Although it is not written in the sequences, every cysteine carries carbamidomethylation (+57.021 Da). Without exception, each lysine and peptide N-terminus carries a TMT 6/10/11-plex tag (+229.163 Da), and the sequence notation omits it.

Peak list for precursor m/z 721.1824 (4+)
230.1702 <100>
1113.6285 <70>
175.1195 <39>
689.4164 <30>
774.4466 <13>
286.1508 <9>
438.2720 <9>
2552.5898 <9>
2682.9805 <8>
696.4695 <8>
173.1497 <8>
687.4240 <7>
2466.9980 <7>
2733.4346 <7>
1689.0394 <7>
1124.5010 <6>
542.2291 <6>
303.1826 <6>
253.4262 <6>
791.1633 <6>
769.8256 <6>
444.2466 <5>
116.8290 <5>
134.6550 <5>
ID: NSSKPTPQLKPIESSILAQR
Confidence: strong, 90%
Mods: only the fixed ones; Chemical formula: C119[13C]12H224N31[15N]3O37; Calculated monoisotopic mass: 2880.7005 Da; Share of listed intensity explained: 66%; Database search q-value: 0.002; Termini: one end was not made by the enzyme
Fragment assignments: 175.1195 -> y1 +R, 303.1826 -> y2 +Q, 687.4240 -> y6, 774.4466 -> y7 +S, 1113.6285 -> y10 +PIE, 438.2720 -> b4^2, 286.1508 -> y2-NH3, 230.1702 -> intact tag

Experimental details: Source species: Homo sapiens. The sample: material: lysate mix of HEK293, K-562, HepG2 cells and placenta; method: kinobeads pull-down, TMT labelled. Proteolysis: trypsin.